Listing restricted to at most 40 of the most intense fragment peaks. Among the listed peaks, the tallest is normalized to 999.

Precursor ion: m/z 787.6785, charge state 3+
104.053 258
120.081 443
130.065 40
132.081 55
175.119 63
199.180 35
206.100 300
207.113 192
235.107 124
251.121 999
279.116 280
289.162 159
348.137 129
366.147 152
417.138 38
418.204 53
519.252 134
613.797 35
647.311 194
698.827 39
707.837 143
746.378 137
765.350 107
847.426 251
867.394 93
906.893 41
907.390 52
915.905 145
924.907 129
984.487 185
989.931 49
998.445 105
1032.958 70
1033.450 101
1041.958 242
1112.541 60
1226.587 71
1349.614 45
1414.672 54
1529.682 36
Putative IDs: {"MFSFS(fo)GFDSTNQHTVQTENR": "90%"}
Chemical formula: C100H145N29O36S; Calculated mass: 2360.0128 Da; Matched intensity: 90%; Protein: DnaJ homolog subfamily B member 9 (DNAJB9, Q9UBS3); Location: 176-195; Precursor neutral mass: 2360.014 Da
Fragment assignments: 104.053: imm(M), 120.081: imm(F), 175.119: y(1)+, 207.113: internal FS-CO, 235.107: internal FS, 251.121: a(2)+, 279.116: b(2)+, 289.162: y(2)+, 348.137: b(3)-H2O+, 366.147: b(3)+, 418.204: y(3)+, 519.252: y(4)+, 613.797: y(10)++, 647.311: y(5)+, 698.827: y(12)-H2O++, 707.837: y(12)++, 746.378: y(6)+, 765.350: y(13)++, 847.426: y(7)+, 867.394: y(15)++, 915.905: y(16)-H2O++, 924.907: y(16)++, 984.487: y(8)+, 989.931: y(17)-NH3++, 998.445: y(17)++, 1032.958: y(18)-H2O++, 1033.450: y(18)-NH3++, 1041.958: y(18)++, 1112.541: y(9)+, 1226.587: y(10)+, 1414.672: y(12)+, 1529.682: y(13)+

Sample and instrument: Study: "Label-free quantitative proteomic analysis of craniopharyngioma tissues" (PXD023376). Material from Homo sapiens was analysed. Conditions of this sample: material: tumor tissue; clinical group: adamantinomatous craniopharyngioma. Enzyme used for proteolysis: trypsin. The mass spectrometer used was Q Exactive Plus, with HCD as the fragmentation method.